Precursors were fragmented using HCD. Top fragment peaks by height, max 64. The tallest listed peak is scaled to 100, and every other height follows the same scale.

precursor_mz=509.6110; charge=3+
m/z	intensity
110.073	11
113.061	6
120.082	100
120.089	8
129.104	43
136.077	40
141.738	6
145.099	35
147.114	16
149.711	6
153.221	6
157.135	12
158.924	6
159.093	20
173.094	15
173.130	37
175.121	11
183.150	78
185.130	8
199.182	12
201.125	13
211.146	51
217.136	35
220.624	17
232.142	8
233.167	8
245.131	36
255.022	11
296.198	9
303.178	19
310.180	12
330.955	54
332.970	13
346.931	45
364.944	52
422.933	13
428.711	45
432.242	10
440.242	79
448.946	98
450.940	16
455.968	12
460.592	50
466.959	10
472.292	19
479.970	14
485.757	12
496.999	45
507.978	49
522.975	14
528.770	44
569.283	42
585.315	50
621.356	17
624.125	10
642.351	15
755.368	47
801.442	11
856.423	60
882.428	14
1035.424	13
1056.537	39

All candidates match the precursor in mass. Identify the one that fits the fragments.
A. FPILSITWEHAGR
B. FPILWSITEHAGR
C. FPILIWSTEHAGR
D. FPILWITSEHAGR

Candidate A. Series b and y, matched ions: 12 for A, 10 for B, 10 for C and 10 for D.

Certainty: firm, 99%
Fragment matches: 110.073 Imm-H | 120.082 Imm-F | 159.093 Imm-W | 175.121 y1 | 217.136 a2 | 220.624 y4²⁺ | 232.142 y2 | 245.131 b2 | 303.178 y3 | 428.711 y7²⁺ | 440.242 y4 | 460.592 y12³⁺ | 528.770 y9²⁺ | 569.283 y5 | 585.315 y10²⁺ | 755.368 y6 | 856.423 y7 | 1056.537 y9